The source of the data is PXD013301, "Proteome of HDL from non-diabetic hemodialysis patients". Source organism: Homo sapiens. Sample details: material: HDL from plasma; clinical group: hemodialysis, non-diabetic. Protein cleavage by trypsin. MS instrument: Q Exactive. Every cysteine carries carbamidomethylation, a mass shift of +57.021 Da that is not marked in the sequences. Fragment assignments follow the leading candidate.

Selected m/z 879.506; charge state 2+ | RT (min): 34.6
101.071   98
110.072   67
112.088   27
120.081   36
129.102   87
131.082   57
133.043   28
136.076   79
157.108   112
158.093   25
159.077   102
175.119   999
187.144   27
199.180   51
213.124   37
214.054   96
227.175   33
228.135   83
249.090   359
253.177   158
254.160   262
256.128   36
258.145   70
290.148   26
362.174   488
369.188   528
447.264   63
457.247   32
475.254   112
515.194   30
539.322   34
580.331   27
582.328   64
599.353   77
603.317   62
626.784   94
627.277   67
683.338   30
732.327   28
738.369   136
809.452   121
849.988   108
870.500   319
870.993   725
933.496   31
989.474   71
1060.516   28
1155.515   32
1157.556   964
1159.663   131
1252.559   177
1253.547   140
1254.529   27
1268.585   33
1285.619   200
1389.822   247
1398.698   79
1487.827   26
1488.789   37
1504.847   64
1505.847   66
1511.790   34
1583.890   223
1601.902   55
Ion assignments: 101.071 (imm Q), 110.072 (imm H), 112.088 (imm R-NH3), 157.108 (y1-H2O+), 158.093 (y1-NH3+), 175.119 (y1+), 199.180 (int LL-CO), 227.175 (int LL), 254.160 (b2+), 290.148 (y2+), 369.188 (b3+), 580.331 (b10++), 582.328 (y5-NH3+), 599.353 (y5+), 870.500 (p-H2O++), 870.993 (p-NH3++), 933.496 (b8+), 1159.663 (b10+), 1389.822 (y12+), 1487.827 (y13-NH3+), 1504.847 (y13+), 1505.847 (y13+ 13C), 1583.890 (b14+), 1601.902 (y14+)
Proposed sequence: RPDSLQHVLLPVLDR
P(correct): 0.99
Modified residues: none; Molecular formula: C78H132N24O22; Share of listed intensity explained: 49%; Bond coverage: 7 of 14; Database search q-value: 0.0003; Organism: Homo sapiens; Observed mass: 1756.997 Da; Residues whose order the peaks leave open: S4-V8, P11-L13
Likely interfering peptide: TM[+15.9949]LLQPAGSLGSYSYR (2+, m/z 880.44): 249.090 (b2+), 362.174 (b3+), 603.317 (b5+), 732.327 (y6+), 989.474 (y9+), 1157.556 (y11+), 1285.619 (y12+), 1398.698 (y13+), 1511.790 (y14+)